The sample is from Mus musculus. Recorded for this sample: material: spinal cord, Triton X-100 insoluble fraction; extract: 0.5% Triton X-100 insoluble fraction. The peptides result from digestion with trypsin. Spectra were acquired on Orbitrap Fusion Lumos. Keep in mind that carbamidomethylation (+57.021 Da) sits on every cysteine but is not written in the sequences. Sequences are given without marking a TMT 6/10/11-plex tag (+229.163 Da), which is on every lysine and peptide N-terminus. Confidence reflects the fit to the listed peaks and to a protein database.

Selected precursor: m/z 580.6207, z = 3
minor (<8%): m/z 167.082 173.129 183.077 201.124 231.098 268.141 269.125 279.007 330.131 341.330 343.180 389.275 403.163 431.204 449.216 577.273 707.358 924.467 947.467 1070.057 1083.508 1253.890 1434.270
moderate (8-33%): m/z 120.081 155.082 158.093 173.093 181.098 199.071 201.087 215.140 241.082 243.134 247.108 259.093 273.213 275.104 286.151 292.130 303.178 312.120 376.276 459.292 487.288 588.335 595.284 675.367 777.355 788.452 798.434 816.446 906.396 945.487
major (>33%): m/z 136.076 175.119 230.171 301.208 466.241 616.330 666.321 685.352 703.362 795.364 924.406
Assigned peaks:
175.12  y1
303.18  y2
466.24  y3
595.28  y4
666.32  y5
795.36  y6
924.41  y7
301.21  b1
487.29  b2
616.33  b3
703.36  b4
816.45  b5
945.49  b6
158.09  y1-17
286.15  y2-17
449.22  y3-17
577.27  y4-18
777.36  y6-18
906.40  y7-18
685.35  b4-18
798.43  b5-18
273.21  a1
459.29  a2
588.34  a3
675.37  a4
788.45  a5
173.09  internal EA-28
173.13  internal SL-28
183.08  internal EA-18
201.09  internal EA
201.12  internal SL
215.14  internal LE-28
231.10  internal EE-28
241.08  internal EE-18
243.13  internal LE
259.09  internal EE
292.13  internal YQ
312.12  internal EEA-18
330.13  internal EEA
403.16  internal WES
136.08  imm(Y)
230.17  tag ion
ID: AWESLEEAEYQR (prob. 99%)
Chemical formula: C74[13C]4H115N18[15N]O26; Theoretical neutral mass: 1738.8365 Da; Protein match: Spectrin beta chain, erythrocytic (Sptb, P15508); Organism: Mus musculus; Order taken from the database: none